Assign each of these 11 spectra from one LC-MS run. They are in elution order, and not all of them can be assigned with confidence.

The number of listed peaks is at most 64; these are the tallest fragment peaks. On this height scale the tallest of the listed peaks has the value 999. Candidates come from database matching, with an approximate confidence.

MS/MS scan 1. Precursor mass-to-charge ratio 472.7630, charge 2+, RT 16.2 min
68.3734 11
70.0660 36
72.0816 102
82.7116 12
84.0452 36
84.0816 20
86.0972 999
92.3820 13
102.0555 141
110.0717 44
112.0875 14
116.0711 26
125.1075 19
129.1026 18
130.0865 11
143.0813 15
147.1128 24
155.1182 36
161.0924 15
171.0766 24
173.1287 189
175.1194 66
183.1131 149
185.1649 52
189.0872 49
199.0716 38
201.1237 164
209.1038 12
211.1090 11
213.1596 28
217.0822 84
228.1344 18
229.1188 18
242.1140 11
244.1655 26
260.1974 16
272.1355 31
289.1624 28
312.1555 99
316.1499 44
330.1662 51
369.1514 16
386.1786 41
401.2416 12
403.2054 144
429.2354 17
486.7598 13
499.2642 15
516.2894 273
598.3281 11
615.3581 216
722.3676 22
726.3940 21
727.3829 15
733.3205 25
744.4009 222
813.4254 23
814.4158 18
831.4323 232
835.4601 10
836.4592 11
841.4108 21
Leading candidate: LSEVINNR
Confidence: high, 99%
Modified residues: none
Calculated mass: 943.5087 Da
Explained intensity: 87%
Fragment ions: 175.1194 (y1) | 289.1624 (y2) | 403.2054 (y3) | 516.2894 (y4) | 615.3581 (y5) | 744.4009 (y6) | 831.4323 (y7) | 201.1237 (b2) | 330.1662 (b3) | 429.2354 (b4) | 272.1355 (y2-NH3) | 386.1786 (y3-NH3) | 499.2642 (y4-NH3) | 598.3281 (y5-NH3) | 726.3940 (y6-H2O) | 813.4254 (y7-H2O) | 183.1131 (b2-H2O) | 312.1555 (b3-H2O) | 173.1287 (a2) | 401.2416 (a4) | 185.1649 (int. VI-CO) | 189.0872 (int. SE-CO) | 199.0716 (int. SE-H2O) | 211.1090 (int. EV-H2O) | 213.1596 (int. VI) | 217.0822 (int. SE) | 228.1344 (int. IN) | 229.1188 (int. EV) | 316.1499 (int. SEV) | 72.0816 (Imm-V) | 84.0452 (Imm-E-H2O) | 86.0972 (Imm-L/I) | 102.0555 (Imm-E) | 112.0875 (Imm-R-NH3)

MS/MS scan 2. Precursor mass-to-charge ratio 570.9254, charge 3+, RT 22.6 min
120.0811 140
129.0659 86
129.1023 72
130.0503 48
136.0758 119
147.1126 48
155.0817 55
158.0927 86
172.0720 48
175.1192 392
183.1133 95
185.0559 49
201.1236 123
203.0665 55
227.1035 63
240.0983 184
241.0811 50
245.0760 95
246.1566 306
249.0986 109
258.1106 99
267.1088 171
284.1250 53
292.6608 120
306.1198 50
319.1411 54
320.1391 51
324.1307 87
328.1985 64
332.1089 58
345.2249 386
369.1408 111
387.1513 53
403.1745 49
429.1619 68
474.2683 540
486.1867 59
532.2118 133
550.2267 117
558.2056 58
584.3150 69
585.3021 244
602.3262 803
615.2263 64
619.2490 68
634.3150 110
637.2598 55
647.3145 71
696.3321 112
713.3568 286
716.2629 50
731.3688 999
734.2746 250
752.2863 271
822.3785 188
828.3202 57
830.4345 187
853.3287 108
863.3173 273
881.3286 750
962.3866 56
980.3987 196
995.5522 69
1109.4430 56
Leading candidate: EHGPESDEVEQEVAR
Confidence: high, 99%
Modified residues: none
Calculated mass: 1709.7493 Da
Explained intensity: 83%
Fragment ions: 175.1192 (y1) | 246.1566 (y2) | 345.2249 (y3) | 474.2683 (y4) | 602.3262 (y5) | 731.3688 (y6) | 830.4345 (y7) | 267.1088 (b2) | 324.1307 (b3) | 550.2267 (b5) | 637.2598 (b6) | 752.2863 (b7) | 881.3286 (b8) | 980.3987 (b9) | 1109.4430 (b10) | 619.2490 (b11(2+)) | 158.0927 (y1-NH3) | 328.1985 (y3-NH3) | 584.3150 (y5-H2O) | 585.3021 (y5-NH3) | 292.6608 (y5-H2O(2+)) | 713.3568 (y6-H2O) | 249.0986 (b2-H2O) | 306.1198 (b3-H2O) | 403.1745 (b4-H2O) | 532.2118 (b5-H2O) | 734.2746 (b7-H2O) | 863.3173 (b8-H2O) | 962.3866 (b9-H2O) | 853.3287 (a8) | 155.0817 (int. GP) | 185.0559 (int. SD-H2O) | 203.0665 (int. SD) | 227.1035 (int. PE) | 240.0983 (int. EQ-H2O) | 245.0760 (int. DE) | 258.1106 (int. EQ) | 284.1250 (int. GPE) | 332.1089 (int. ESD) | 369.1408 (int. EQE-H2O) | 387.1513 (int. EQE) | 429.1619 (int. PESD) | 558.2056 (int. PESDE)

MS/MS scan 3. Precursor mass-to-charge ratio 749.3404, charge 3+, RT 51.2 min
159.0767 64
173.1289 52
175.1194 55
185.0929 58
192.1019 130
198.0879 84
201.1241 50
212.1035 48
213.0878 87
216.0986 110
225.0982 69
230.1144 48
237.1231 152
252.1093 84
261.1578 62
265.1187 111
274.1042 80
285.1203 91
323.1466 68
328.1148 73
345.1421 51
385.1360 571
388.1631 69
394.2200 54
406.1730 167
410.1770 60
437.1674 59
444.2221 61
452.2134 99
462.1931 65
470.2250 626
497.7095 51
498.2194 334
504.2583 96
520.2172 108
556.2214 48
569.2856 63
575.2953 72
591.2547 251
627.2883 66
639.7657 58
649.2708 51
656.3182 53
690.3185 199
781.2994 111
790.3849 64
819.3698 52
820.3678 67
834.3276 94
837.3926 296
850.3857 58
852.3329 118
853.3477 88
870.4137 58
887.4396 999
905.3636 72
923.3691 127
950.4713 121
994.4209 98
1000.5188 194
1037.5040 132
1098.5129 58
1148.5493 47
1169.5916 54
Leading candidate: YTGDASADAAASQSLFVANHSY
Confidence: high, 99%
Modified residues: none
Calculated mass: 2244.9924 Da
Explained intensity: 36%
Fragment ions: 406.1730 (y3) | 520.2172 (y4) | 591.2547 (y5) | 690.3185 (y6) | 837.3926 (y7) | 950.4713 (y8) | 1037.5040 (y9) | 265.1187 (b2) | 437.1674 (b4) | 781.2994 (b8) | 852.3329 (b9) | 923.3691 (b10) | 994.4209 (b11) | 388.1631 (y3-H2O) | 819.3698 (y7-H2O) | 820.3678 (y7-NH3) | 1148.5493 (y10-NH3) | 834.3276 (b9-H2O) | 905.3636 (b10-H2O) | 237.1231 (a2) | 212.1035 (int. ASA-H2O) | 230.1144 (int. ASA) | 274.1042 (int. TGD) | 323.1466 (int. ANH) | 345.1421 (int. TGDA) | 410.1770 (int. ANHS)

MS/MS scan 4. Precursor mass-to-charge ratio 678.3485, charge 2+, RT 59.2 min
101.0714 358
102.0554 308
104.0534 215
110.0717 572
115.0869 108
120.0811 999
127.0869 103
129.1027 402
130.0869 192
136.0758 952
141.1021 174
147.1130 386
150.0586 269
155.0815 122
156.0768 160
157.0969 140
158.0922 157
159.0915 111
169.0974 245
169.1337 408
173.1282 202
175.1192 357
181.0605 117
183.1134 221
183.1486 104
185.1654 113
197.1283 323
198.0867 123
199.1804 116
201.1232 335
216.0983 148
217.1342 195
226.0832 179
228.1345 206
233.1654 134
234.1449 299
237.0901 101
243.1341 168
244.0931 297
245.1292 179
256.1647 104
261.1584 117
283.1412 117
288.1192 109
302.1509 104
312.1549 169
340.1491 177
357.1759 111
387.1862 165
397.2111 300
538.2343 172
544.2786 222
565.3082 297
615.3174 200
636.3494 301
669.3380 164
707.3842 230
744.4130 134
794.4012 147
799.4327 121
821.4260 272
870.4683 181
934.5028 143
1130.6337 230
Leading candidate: QDLEAALAFYSK
Confidence: high, 99%
Modified residues: none
Calculated mass: 1354.6769 Da
Explained intensity: 43%
Fragment ions: 147.1130 (y1) | 234.1449 (y2) | 397.2111 (y3) | 544.2786 (y4) | 615.3174 (y5) | 799.4327 (y7) | 870.4683 (y8) | 244.0931 (b2) | 357.1759 (b3) | 129.1027 (y1-H2O) | 130.0869 (y1-NH3) | 226.0832 (b2-H2O) | 340.1491 (b3-NH3) | 794.4012 (b8-H2O) | 101.0714 (a1) | 216.0983 (a2) | 669.3380 (prec-H2O(2+)) | 256.1647 (int. AAL) | 102.0554 (Imm-E) | 120.0811 (Imm-F) | 136.0758 (Imm-Y)
Probably mixed in: VTADVGVTSAPVINAAGVFSR (3+, m/z 677.70): 175.1192 (y1) | 201.1232 (b2) | 387.1862 (b4) | 565.3082 (y5) | 636.3494 (y6) | 707.3842 (y7) | 821.4260 (y8) | 1130.6337 (y11)

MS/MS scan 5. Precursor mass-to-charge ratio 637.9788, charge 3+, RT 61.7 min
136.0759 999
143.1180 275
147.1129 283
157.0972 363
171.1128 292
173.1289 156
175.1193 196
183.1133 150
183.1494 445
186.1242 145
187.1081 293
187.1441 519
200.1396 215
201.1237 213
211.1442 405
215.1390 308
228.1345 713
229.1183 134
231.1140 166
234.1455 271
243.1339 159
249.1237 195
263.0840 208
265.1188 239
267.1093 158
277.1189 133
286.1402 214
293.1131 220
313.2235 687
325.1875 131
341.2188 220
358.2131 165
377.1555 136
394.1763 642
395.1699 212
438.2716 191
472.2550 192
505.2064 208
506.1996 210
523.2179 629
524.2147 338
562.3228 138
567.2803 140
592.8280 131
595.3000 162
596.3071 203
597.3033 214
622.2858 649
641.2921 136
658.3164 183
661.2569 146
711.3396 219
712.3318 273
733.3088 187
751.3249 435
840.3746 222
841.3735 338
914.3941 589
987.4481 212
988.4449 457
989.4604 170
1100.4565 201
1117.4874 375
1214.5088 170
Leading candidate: IGGIPLFNGEYEVEC(cam)SK
Confidence: high, 99%
Modified residues: carbamidomethylation on C15
Calculated mass: 1910.9084 Da
Explained intensity: 56%
Fragment ions: 147.1129 (y1) | 234.1455 (y2) | 394.1763 (y3) | 523.2179 (y4) | 622.2858 (y5) | 751.3249 (y6) | 914.3941 (y7) | 1100.4565 (y9) | 1214.5088 (y10) | 171.1128 (b2) | 228.1345 (b3) | 341.2188 (b4) | 438.2716 (b5) | 505.2064 (y4-H2O) | 143.1180 (a2) | 200.1396 (a3) | 313.2235 (a4) | 183.1494 (int. IP-CO) | 201.1237 (int. EV-CO) | 211.1442 (int. IP) | 229.1183 (int. EV) | 265.1188 (int. EY-CO) | 293.1131 (int. EY) | 325.1875 (int. GGIP) | 358.2131 (int. PLF) | 472.2550 (int. PLFN) | 658.3164 (int. PLFNGE) | 136.0759 (Imm-Y)

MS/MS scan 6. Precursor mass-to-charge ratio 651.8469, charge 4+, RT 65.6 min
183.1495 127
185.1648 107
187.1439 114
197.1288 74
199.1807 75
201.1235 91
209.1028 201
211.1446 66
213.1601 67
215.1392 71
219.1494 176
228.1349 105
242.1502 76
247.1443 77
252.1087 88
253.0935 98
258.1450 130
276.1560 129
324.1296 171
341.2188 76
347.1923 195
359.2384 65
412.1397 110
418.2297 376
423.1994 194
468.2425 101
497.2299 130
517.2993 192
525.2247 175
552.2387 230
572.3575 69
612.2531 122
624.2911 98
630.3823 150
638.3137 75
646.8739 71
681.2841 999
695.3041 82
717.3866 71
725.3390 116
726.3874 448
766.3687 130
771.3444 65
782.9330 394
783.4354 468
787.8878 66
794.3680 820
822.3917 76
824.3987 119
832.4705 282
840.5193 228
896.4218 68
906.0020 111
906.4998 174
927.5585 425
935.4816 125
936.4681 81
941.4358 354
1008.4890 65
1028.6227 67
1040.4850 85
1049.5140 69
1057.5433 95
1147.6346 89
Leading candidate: AHDVEEIFVLC(cam)GGHISPILVAAEK
Confidence: high, 99%
Modified residues: carbamidomethylation on C11
Calculated mass: 2603.3418 Da
Explained intensity: 75%
Fragment ions: 276.1560 (y2) | 347.1923 (y3) | 418.2297 (y4) | 517.2993 (y5) | 630.3823 (y6) | 840.5193 (y8) | 927.5585 (y9) | 726.3874 (y14(2+)) | 782.9330 (y15(2+)) | 832.4705 (y16(2+)) | 906.0020 (y17(2+)) | 209.1028 (b2) | 324.1296 (b3) | 423.1994 (b4) | 552.2387 (b5) | 681.2841 (b6) | 794.3680 (b7) | 941.4358 (b8) | 258.1450 (y2-H2O) | 717.3866 (y14-H2O(2+)) | 766.3687 (a7) | 183.1495 (int. PI-CO) | 185.1648 (int. VL-CO) | 201.1235 (int. IS) | 211.1446 (int. PI) | 213.1601 (int. VL) | 219.1494 (int. FV-CO) | 242.1502 (int. VAA) | 247.1443 (int. FV) | 252.1087 (int. GGH) | 253.0935 (int. HD) | 412.1397 (int. C(cam)GGH) | 783.4354 (y15(2+) iso1) | 906.4998 (y17(2+) iso1)

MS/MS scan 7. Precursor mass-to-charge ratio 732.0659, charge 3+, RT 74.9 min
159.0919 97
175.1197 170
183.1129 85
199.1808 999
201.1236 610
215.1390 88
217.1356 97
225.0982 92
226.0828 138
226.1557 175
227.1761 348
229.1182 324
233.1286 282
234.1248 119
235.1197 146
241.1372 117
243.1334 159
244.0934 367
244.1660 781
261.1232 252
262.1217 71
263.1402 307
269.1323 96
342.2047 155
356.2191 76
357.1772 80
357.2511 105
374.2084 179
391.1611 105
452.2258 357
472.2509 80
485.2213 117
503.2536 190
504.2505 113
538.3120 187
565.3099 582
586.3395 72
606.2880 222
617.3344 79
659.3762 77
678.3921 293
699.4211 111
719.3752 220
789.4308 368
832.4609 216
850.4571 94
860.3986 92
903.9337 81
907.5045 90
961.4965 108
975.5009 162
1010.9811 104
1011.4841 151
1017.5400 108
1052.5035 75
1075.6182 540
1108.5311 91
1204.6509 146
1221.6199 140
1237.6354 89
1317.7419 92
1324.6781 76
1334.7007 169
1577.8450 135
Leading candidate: LIENFPYLEPHLEEILPK
Confidence: fairly high, 90%
Modified residues: none
Calculated mass: 2193.1722 Da
Explained intensity: 42%
Fragment ions: 244.1660 (y2) | 357.2511 (y3) | 1075.6182 (y9) | 538.3120 (y9(2+)) | 1204.6509 (y10) | 1317.7419 (y11) | 659.3762 (y11(2+)) | 789.4308 (y13(2+)) | 227.1761 (b2) | 356.2191 (b3) | 617.3344 (b5) | 226.1557 (y2-H2O) | 975.5009 (y16-H2O(2+)) | 199.1808 (a2) | 357.1772 (int. IEN) | 374.2084 (int. PYL) | 391.1611 (int. ENF) | 503.2536 (int. PYLE) | 504.2505 (int. IENF) | 606.2880 (int. PHLEE) | 719.3752 (int. PHLEEI)

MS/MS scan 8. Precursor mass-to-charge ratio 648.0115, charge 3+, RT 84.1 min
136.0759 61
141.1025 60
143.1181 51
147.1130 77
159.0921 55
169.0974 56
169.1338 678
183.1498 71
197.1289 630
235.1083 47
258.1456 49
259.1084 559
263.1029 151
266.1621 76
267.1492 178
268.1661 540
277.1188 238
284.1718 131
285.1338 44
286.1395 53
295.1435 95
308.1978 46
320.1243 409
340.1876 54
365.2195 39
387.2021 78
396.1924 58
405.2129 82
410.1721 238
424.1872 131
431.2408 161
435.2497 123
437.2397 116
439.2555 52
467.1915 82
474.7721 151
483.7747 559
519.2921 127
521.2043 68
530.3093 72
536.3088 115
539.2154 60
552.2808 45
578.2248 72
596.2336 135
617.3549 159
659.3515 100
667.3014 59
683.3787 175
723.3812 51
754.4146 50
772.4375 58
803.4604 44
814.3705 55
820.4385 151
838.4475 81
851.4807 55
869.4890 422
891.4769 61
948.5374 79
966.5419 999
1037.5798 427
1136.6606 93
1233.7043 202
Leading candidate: (ac)-SFFDGIPVAPPIEVFHK
Confidence: high, 99%
Modified residues: acetylation on the N-terminus
Calculated mass: 1941.0036 Da
Explained intensity: 89%
Fragment ions: 147.1130 (y1) | 284.1718 (y2) | 431.2408 (y3) | 530.3093 (y4) | 659.3515 (y5) | 772.4375 (y6) | 869.4890 (y7) | 435.2497 (y7(2+)) | 966.5419 (y8) | 483.7747 (y8(2+)) | 1037.5798 (y9) | 519.2921 (y9(2+)) | 1233.7043 (y11) | 617.3549 (y11(2+)) | 277.1188 (b2) | 424.1872 (b3) | 539.2154 (b4) | 596.2336 (b5) | 266.1621 (y2-H2O) | 267.1492 (y2-NH3) | 851.4807 (y7-H2O) | 948.5374 (y8-H2O) | 474.7721 (y8-H2O(2+)) | 259.1084 (b2-H2O) | 521.2043 (b4-H2O) | 578.2248 (b5-H2O) | 396.1924 (a3) | 141.1025 (int. AP-CO) | 169.0974 (int. AP) | 169.1338 (int. PV-CO) | 197.1289 (int. PV) | 235.1083 (int. FD-CO) | 263.1029 (int. FD) | 268.1661 (int. GIP) | 285.1338 (int. FH) | 286.1395 (int. DGI) | 295.1435 (int. FF) | 308.1978 (int. PPI) | 320.1243 (int. FDG) | 340.1876 (int. PIE) | 365.2195 (int. PVAP) | 410.1721 (int. FFD) | 437.2397 (int. PPIE) | 439.2555 (int. PIEV) | 467.1915 (int. FFDG) | 536.3088 (int. PPIEV) | 683.3787 (int. PPIEVF) | 723.3812 (int. PIEVFH)

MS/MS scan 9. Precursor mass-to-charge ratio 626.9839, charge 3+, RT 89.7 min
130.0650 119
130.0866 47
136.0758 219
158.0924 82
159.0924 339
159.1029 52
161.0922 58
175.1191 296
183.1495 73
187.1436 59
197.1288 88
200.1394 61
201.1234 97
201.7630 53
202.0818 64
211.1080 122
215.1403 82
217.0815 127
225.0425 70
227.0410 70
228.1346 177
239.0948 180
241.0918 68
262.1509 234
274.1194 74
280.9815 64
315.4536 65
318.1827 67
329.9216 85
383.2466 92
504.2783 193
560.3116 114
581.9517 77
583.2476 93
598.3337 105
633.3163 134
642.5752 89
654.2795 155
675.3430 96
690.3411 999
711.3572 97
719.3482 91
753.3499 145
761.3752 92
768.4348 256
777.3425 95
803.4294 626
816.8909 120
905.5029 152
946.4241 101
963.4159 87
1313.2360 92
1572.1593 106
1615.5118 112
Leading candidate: LNSEAFDWLLGEIESR
Confidence: high, 99%
Modified residues: none
Calculated mass: 1877.9159 Da
Explained intensity: 48%
Fragment ions: 175.1191 (y1) | 262.1509 (y2) | 504.2783 (y4) | 633.3163 (y5) | 690.3411 (y6) | 803.4294 (y7) | 228.1346 (b2) | 777.3425 (b7) | 963.4159 (b8) | 158.0924 (y1-NH3) | 211.1080 (b2-NH3) | 200.1394 (a2) | 202.0818 (int. NS) | 217.0815 (int. SE) | 159.0924 (Imm-W)

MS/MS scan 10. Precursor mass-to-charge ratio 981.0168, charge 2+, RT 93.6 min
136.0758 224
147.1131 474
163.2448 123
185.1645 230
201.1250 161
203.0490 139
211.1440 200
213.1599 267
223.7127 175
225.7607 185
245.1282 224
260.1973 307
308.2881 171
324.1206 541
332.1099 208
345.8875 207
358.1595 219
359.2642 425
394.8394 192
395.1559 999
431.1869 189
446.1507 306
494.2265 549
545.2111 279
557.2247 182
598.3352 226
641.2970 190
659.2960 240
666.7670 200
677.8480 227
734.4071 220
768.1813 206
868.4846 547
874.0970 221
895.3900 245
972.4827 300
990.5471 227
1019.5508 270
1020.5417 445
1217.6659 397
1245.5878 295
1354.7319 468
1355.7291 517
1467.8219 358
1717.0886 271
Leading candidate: (pyro)-QDPAVLHDLSVSLEDVLK
Confidence: high, 99%
Modified residues: cyclisation to pyroglutamate on the N-terminus
Calculated mass: 1960.0153 Da
Explained intensity: 49%
Fragment ions: 147.1131 (y1) | 260.1973 (y2) | 359.2642 (y3) | 1217.6659 (y11) | 1354.7319 (y12) | 1467.8219 (y13) | 734.4071 (y13(2+)) | 324.1206 (b3) | 395.1559 (b4) | 494.2265 (b5) | 972.4827 (b9) | 185.1645 (int. VL-CO) | 201.1250 (int. LS) | 213.1599 (int. VL) | 358.1595 (int. LED) | 1355.7291 (y12 iso1)

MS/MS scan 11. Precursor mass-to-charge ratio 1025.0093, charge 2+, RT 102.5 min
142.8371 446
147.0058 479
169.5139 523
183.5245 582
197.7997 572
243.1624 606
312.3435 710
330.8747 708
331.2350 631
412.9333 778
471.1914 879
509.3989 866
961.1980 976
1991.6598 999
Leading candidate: (pyro)-QMDLLQHFYETTLDALK
Confidence: low, 60%
Lower-ranked matches: none of these - low, 40%
Fragment ions: 331.2350 (y3) | 471.1914 (b4)

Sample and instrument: The peptides come from proteins digested with trypsin. Fragmentation type: HCD.